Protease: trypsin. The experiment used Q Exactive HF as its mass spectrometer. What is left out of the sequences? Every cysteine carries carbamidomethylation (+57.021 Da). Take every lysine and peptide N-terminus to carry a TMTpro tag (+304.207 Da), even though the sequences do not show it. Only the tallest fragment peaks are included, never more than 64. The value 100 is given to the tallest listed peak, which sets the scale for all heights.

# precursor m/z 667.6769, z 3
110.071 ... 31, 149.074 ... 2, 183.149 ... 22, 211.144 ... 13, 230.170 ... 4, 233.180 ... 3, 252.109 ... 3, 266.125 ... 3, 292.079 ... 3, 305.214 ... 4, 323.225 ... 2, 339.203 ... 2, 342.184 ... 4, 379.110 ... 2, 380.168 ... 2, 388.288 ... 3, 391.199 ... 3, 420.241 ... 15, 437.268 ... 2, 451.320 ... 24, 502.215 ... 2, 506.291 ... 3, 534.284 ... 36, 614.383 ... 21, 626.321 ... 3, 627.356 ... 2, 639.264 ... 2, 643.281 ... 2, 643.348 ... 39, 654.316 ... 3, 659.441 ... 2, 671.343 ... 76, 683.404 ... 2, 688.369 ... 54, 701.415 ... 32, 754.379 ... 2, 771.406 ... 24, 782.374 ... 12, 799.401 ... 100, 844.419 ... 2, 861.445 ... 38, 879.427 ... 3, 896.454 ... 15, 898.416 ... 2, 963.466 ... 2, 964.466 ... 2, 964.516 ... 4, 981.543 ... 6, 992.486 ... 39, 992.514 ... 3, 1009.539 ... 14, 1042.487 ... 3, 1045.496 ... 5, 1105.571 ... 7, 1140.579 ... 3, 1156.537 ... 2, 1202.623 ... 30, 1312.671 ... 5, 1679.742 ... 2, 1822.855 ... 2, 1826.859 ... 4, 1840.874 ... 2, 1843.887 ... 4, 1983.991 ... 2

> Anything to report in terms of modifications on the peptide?
No, there is none to report.

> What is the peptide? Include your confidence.
  DNHQPIMCSYK	very strong

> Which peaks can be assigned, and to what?
- 451.320: y1
- 614.383: y2
- 701.415: y3
- 861.445: y4
- 992.486: y5
- 1105.571: y6
- 1202.623: y7
- 420.241: b1
- 534.284: b2
- 671.343: b3
- 799.401: b4
- 896.454: b5
- 1009.539: b6
- 1140.579: b7
- 683.404: y3-H2O
- 844.419: y4-NH3
- 1312.671: y8-H2O
- 654.316: b3-NH3
- 782.374: b4-NH3
- 391.199: b4-H2O(2+)
- 879.427: b5-NH3
- 992.514: b6-NH3
- 506.291: a2
- 643.348: a3
- 771.406: a4
- 981.543: a6
- 183.149: int. PI-CO
- 211.144: int. PI
- 252.109: int. NH
- 266.125: int. HQ
- 292.079: int. MC
- 339.203: int. QPI
- 342.184: int. PIM
- 379.110: int. MCS
- 380.168: int. NHQ
- 502.215: int. PIMC
- 110.071: imm(H)
- 305.214: intact tag

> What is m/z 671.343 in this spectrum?
m/z 671.343 is due to b3, that is, the first 3 residues (DNH), charge 1+.

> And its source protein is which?
Phosphatidylinositol transfer protein, cytoplasmic 1 (Pitpnc1, A0A8I6A182), residues 175 to 185.